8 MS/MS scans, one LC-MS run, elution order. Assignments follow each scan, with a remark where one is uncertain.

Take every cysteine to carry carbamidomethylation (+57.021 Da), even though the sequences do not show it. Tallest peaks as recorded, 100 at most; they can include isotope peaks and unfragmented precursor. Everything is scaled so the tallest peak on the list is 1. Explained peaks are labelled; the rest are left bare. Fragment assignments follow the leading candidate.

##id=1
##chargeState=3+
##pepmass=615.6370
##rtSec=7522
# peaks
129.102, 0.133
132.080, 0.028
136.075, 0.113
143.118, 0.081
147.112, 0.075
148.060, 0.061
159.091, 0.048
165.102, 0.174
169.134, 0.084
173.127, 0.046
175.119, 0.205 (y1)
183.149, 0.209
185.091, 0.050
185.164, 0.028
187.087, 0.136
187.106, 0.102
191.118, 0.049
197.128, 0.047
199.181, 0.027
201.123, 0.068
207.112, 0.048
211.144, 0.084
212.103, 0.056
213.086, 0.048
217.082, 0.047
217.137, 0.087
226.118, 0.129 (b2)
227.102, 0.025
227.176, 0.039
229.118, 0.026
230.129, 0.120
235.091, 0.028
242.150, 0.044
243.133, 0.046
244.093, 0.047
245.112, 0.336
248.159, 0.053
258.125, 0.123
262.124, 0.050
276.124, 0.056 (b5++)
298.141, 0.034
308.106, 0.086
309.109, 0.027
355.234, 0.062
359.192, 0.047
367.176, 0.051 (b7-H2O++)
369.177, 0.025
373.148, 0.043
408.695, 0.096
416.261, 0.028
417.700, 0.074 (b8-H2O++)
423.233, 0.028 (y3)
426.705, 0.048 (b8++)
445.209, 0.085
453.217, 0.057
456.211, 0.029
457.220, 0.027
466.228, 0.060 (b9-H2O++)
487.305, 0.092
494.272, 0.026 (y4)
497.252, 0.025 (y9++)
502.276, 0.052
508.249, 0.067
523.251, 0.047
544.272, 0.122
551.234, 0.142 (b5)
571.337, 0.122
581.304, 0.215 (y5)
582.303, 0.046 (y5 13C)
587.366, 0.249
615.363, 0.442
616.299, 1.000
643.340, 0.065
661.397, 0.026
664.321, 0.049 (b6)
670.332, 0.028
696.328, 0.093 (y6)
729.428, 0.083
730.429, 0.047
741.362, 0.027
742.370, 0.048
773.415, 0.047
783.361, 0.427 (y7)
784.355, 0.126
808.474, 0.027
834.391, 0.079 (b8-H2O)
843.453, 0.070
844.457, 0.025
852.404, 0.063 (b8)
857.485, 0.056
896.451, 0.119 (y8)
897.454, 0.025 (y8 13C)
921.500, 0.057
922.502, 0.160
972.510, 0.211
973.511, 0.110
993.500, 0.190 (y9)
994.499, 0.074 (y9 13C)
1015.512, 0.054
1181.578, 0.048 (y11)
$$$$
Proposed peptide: PQMGHLSTPISDSAFTR
P(correct): 99%
Precursor error: +0.3 ppm
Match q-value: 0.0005
Precursor neutral mass: 1843.889 Da

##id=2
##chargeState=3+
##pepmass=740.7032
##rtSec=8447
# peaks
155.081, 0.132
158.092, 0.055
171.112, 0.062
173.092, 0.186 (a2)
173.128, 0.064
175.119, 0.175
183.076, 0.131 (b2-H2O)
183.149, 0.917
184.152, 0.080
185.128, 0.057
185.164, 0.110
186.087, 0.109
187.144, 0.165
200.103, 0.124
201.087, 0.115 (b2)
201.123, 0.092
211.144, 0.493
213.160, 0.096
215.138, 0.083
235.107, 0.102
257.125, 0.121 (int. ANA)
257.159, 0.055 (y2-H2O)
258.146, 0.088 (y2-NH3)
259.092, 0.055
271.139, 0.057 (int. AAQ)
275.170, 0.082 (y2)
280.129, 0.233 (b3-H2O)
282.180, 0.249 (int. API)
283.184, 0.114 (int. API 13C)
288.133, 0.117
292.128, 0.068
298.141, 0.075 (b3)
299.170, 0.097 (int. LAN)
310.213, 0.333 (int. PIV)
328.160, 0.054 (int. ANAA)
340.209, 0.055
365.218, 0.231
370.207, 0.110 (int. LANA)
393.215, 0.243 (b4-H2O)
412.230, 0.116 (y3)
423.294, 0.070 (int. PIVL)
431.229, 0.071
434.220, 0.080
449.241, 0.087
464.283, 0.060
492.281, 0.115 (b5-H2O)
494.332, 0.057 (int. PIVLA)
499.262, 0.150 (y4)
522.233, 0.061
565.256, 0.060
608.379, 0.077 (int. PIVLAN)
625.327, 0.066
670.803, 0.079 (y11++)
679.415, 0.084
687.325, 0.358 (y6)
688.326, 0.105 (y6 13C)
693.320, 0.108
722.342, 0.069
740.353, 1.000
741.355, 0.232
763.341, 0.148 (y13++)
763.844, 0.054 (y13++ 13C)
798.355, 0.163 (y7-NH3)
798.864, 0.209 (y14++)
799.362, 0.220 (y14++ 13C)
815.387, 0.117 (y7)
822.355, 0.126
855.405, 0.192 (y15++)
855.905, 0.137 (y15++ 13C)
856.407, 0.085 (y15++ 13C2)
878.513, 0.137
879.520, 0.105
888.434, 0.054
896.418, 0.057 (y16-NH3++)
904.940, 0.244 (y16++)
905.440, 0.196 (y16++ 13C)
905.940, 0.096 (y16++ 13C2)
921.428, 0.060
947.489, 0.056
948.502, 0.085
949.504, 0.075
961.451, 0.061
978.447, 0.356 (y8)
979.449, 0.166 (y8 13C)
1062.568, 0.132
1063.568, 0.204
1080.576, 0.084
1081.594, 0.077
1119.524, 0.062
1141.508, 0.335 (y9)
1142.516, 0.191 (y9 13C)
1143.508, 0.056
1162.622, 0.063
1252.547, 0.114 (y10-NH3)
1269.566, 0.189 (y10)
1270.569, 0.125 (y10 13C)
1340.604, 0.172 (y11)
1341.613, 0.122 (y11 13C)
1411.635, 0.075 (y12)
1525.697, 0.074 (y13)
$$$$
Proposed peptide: EAPIVLANAAQYYQGMSHQK as its M+1 isotope
P(correct): 99%
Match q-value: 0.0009
Precursor neutral mass: 2219.088 Da (M+1 peak)

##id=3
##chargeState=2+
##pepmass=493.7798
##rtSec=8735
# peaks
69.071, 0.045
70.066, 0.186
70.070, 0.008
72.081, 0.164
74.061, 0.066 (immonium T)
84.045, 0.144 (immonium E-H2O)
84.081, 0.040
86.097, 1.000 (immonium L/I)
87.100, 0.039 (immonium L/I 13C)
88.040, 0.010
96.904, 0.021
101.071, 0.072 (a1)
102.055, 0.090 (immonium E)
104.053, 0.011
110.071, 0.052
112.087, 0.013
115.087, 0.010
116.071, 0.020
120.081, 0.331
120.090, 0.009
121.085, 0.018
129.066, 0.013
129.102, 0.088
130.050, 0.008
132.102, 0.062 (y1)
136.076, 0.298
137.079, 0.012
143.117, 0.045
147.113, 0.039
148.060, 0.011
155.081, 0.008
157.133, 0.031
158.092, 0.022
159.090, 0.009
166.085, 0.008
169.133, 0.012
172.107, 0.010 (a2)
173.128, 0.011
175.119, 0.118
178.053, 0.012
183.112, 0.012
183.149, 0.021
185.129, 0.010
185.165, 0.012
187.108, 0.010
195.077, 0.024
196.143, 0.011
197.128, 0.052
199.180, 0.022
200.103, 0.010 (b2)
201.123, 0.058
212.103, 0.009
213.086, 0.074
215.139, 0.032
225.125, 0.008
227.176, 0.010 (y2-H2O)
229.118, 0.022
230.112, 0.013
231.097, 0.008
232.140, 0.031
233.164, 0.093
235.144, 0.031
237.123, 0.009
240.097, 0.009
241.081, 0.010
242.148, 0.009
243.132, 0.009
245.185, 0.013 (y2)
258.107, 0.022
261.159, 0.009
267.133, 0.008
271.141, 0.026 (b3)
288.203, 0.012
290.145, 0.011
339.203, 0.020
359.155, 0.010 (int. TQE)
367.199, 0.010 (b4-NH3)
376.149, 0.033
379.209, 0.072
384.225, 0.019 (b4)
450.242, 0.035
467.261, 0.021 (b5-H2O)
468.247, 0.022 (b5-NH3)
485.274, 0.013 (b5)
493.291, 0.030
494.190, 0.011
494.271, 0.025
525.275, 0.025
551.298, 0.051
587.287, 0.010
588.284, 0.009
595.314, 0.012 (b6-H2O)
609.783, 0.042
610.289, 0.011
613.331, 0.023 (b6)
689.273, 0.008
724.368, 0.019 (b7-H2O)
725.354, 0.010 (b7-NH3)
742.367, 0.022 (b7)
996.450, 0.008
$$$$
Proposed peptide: QAAITQEIL
P(correct): 75%
Close rivals: QAAITQELL - 15%
The I/L forms fit the peaks equally well.
Precursor neutral mass: 985.545 Da

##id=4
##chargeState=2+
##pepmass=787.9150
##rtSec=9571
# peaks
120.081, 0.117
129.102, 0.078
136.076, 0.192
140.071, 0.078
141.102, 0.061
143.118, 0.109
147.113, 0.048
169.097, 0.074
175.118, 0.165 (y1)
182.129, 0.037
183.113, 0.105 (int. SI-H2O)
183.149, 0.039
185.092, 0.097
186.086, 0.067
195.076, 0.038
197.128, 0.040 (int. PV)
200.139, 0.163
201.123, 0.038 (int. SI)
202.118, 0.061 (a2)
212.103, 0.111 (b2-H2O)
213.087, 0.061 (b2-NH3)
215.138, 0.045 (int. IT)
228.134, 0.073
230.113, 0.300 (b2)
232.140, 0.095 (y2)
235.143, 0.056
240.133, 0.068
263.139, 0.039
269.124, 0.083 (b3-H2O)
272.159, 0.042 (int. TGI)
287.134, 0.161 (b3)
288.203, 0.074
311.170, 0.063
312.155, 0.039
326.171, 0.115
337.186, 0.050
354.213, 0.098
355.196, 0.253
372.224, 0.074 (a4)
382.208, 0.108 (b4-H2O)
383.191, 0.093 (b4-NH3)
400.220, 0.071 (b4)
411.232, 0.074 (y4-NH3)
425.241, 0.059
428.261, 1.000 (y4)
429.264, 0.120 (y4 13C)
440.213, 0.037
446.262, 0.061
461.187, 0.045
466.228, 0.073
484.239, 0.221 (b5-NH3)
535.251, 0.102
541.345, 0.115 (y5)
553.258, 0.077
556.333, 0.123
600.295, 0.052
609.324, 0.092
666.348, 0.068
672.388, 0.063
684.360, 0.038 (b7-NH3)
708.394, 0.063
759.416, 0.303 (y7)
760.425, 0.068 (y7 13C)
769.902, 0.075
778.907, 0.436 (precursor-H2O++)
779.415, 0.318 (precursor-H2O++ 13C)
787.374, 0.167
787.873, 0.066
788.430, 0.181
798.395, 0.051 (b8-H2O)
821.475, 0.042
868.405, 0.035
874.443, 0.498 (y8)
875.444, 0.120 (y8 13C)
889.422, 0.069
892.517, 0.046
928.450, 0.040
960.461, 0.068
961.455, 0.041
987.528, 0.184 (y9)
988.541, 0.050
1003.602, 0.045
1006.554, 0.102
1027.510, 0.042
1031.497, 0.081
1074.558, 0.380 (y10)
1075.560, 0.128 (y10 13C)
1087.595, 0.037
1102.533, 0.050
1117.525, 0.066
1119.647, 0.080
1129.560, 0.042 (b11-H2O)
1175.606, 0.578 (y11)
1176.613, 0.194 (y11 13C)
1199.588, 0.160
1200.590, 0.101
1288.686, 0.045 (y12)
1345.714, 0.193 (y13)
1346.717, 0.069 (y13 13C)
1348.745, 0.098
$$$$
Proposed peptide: QTGITSIDAM(ox)IPVGR
P(correct): 99%
Precursor error: +1.3 ppm
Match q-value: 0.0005
Precursor neutral mass: 1573.815 Da

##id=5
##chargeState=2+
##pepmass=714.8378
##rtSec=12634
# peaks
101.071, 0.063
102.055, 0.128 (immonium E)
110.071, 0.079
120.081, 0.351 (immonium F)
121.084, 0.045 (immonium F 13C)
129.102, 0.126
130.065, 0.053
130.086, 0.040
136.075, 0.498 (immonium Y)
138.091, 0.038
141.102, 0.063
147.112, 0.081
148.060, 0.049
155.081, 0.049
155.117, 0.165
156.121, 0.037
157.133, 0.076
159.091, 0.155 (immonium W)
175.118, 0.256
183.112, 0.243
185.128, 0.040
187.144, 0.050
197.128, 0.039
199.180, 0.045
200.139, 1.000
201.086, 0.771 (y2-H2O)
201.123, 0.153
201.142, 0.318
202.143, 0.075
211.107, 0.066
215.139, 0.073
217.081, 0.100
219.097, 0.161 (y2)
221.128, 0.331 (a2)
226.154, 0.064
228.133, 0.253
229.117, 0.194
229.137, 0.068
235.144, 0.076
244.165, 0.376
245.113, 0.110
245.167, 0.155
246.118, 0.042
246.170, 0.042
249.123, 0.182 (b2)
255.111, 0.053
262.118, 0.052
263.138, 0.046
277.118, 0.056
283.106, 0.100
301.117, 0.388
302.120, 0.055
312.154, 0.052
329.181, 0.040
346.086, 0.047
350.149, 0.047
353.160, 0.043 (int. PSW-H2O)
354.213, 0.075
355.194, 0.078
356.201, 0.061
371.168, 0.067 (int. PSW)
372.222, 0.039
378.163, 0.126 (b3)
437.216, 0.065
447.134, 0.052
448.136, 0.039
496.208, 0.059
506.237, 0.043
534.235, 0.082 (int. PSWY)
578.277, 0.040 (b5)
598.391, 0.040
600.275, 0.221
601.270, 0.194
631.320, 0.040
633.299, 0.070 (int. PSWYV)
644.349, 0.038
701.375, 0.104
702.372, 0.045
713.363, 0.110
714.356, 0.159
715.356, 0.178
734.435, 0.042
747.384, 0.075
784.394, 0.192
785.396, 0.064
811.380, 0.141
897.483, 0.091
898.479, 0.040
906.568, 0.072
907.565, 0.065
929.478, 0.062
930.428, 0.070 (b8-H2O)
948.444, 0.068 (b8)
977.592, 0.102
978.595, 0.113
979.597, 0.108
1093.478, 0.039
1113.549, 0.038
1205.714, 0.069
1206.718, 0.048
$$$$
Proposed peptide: TFELSPSWYVEA
P(correct): 55%
Close rivals: none of these - 45%
Precursor neutral mass: 1427.661 Da

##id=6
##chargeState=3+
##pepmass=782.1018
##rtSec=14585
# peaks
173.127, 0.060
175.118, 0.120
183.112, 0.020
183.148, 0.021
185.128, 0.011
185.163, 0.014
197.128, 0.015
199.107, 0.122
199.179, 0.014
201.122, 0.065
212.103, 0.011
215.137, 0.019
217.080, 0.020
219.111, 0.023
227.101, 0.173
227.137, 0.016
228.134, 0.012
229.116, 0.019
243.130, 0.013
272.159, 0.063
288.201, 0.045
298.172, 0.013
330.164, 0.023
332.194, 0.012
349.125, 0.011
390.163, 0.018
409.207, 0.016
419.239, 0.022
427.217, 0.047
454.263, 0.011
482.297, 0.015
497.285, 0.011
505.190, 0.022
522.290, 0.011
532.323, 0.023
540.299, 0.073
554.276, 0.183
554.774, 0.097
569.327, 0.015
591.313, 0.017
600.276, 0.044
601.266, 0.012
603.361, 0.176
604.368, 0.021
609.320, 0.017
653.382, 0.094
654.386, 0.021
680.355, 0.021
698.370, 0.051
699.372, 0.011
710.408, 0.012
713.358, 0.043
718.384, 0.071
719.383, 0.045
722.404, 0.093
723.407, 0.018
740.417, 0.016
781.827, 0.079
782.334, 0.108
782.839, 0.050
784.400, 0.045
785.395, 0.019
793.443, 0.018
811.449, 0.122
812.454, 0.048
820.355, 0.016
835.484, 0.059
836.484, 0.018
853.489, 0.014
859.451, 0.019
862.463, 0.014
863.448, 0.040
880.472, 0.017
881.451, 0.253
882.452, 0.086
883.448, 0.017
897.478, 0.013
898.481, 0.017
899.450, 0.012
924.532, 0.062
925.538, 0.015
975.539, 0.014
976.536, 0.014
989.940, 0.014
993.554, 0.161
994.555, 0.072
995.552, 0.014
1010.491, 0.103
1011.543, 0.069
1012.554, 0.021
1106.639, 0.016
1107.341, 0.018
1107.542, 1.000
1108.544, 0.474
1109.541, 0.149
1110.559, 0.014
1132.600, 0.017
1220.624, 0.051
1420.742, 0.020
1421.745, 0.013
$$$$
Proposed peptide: no peptide assigned
Precursor neutral mass: 2343.284 Da

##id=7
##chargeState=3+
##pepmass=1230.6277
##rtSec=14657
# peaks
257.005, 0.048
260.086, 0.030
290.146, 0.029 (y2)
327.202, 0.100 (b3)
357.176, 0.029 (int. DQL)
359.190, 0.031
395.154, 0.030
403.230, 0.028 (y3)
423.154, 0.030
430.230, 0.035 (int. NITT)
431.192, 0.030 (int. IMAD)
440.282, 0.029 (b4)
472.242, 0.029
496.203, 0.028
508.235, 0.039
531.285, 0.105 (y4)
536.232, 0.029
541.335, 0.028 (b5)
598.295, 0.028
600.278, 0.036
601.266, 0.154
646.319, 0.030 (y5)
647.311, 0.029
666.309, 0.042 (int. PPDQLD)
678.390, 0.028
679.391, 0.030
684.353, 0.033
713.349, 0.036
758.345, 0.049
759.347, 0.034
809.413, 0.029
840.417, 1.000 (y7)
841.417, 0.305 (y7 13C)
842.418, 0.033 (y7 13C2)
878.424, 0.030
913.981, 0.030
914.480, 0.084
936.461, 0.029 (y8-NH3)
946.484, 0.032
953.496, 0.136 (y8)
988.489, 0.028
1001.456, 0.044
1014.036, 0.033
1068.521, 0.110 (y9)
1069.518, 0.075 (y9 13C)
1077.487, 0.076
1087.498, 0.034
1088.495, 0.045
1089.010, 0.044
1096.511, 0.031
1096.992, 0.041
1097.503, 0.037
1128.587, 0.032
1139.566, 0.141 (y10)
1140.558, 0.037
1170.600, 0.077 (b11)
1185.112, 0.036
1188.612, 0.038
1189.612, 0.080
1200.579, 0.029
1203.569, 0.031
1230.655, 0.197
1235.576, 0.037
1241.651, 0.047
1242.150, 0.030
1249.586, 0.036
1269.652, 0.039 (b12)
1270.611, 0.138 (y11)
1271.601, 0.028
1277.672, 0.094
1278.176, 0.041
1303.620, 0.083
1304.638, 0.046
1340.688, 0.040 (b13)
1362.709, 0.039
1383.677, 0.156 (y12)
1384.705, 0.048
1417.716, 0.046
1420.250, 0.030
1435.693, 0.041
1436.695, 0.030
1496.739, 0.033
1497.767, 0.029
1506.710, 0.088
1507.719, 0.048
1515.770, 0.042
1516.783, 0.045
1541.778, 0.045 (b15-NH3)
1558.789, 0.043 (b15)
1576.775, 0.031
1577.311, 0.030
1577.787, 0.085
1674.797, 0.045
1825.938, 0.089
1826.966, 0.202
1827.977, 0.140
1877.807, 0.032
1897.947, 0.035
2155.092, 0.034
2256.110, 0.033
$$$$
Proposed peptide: VLNITTQDGLDVAFATFGDDVIIMADLPPDQLDR as its M+1 isotope
P(correct): 90%
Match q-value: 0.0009
Precursor neutral mass: 3688.861 Da (M+1 peak)

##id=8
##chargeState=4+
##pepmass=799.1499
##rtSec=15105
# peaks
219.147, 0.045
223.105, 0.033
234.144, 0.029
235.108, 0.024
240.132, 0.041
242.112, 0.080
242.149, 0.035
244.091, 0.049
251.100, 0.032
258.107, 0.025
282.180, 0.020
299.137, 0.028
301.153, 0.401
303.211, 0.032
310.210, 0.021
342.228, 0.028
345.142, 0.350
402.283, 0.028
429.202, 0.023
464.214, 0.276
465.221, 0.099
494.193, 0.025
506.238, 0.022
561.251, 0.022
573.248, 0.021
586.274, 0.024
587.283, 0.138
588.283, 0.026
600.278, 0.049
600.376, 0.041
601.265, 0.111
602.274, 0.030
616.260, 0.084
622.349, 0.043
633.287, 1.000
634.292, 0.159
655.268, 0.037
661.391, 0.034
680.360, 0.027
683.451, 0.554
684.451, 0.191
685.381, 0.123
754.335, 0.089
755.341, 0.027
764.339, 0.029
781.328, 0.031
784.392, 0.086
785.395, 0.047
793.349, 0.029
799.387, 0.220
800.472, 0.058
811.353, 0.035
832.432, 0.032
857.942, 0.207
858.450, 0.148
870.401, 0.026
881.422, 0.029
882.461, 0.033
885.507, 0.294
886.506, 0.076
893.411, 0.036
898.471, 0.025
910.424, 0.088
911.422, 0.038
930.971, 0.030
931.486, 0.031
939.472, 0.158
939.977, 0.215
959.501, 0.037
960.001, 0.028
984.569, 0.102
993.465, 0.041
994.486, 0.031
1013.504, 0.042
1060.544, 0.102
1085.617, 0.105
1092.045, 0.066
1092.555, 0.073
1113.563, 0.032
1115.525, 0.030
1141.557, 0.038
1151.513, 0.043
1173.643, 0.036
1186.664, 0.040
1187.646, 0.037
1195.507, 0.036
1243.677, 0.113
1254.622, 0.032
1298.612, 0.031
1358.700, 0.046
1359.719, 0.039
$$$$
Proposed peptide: none found
Precursor neutral mass: 3192.570 Da

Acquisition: The specimen is from Phormidium sp. OSCR. Stable isotope probing with 13C-bicarbonate combined with metaproteomics was used to follow carbon transfer from the cyanobacterium Candidatus Phormidium alkaliphilum to heterotrophic members of an alkaliphilic soda-lake consortium. Cultures from a stirred photobioreactor received 2% 13C bicarbonate under a 16:8 h light:dark cycle. Samples were taken initially and at the end of each day and night over two days. The sample: material: cell pellet; treatment: 13C-bicarbonate (2% 13C); setting: stirred photobioreactor, 16:8 h light:dark. Enzymatic digestion was performed using trypsin. Spectra were acquired by HCD fragmentation; the instrument was Q Exactive.